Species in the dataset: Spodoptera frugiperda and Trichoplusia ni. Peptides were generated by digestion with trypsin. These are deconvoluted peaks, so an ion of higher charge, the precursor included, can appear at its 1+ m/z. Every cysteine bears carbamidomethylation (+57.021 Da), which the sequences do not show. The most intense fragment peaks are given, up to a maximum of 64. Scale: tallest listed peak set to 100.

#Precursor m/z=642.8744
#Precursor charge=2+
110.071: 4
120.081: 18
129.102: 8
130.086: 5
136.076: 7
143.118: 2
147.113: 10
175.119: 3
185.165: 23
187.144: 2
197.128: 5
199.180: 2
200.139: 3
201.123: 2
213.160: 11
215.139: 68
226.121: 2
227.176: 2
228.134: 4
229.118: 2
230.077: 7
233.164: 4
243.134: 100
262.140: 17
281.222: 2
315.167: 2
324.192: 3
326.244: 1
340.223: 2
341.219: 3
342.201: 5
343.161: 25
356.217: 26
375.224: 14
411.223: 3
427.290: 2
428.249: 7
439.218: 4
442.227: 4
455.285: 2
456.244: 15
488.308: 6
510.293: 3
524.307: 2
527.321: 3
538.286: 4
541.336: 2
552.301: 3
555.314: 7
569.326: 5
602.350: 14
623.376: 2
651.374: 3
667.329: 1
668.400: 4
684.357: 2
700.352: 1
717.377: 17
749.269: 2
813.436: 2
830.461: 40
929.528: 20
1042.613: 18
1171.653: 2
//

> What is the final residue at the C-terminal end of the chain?
Residue: lysine (K).

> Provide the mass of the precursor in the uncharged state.
Multiplying (m/z − 1.00728) by 2 gives a neutral mass of 1283.734 Da.

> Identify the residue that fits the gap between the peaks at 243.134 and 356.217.
The two peaks differ by 113.083; this matches leucine or isoleucine (L/I), residue mass 113.084.

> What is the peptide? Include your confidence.
LELVLDNLLDK (99%)

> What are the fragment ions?
243.13 b2 | 215.14 a2 | 830.46 y7 | 356.22 b3 | 343.16 int LDN | 185.17 int LV-CO | 929.53 y8 | 1042.61 y9 | 262.14 y2 | 717.38 y6 | 456.24 int LDNL | 602.35 y5 | 375.22 y3 | 213.16 int LV | 147.11 y1 | 129.10 y1-H2O | 230.08 int DN | 488.31 y4 | 130.09 y1-NH3 | 342.20 int ELV | 228.13 int NL | 442.23 int VLDN | 200.14 int NL-CO | 341.22 int NLL | 324.19 int ELV-H2O | 229.12 int LD | 227.18 int LL | 199.18 int LL-CO | 455.29 b4 | 1171.65 y10 | 813.44 y7-NH3 | 427.29 a4 | 201.12 int LD-CO | 326.24 int LVL | 700.35 y6-NH3

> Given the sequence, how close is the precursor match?
Expected m/z 642.8741; deviation +0.5 ppm.

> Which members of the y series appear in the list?
y1, y2, y3, y4, y5, y6, y7, y8, y9 and y10.

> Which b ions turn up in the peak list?
b2, b3 and b4.

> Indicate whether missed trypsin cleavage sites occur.
It has none.